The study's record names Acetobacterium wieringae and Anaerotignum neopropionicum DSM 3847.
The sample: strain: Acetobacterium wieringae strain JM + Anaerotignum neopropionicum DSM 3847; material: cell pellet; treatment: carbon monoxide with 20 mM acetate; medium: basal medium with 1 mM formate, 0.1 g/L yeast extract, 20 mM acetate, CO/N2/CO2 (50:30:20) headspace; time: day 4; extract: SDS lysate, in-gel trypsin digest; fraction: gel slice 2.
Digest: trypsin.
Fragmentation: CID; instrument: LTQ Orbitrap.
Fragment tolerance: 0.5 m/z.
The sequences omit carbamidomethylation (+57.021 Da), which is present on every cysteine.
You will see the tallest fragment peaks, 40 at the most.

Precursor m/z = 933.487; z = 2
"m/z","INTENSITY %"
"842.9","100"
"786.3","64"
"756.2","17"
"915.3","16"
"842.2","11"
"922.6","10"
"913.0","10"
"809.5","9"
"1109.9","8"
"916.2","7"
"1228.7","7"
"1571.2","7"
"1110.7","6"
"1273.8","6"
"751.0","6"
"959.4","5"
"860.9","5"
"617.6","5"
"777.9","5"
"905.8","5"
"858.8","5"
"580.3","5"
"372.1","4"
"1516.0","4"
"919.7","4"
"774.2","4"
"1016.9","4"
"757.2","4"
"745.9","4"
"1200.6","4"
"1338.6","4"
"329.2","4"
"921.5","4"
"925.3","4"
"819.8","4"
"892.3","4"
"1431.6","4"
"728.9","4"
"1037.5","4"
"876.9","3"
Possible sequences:
1. LGEGSGAAIAFNIVEAALY [60%]
Annotation: 756.2: b9, 809.5: b10-H2O, 329.2: a4, 757.2: b9 isotope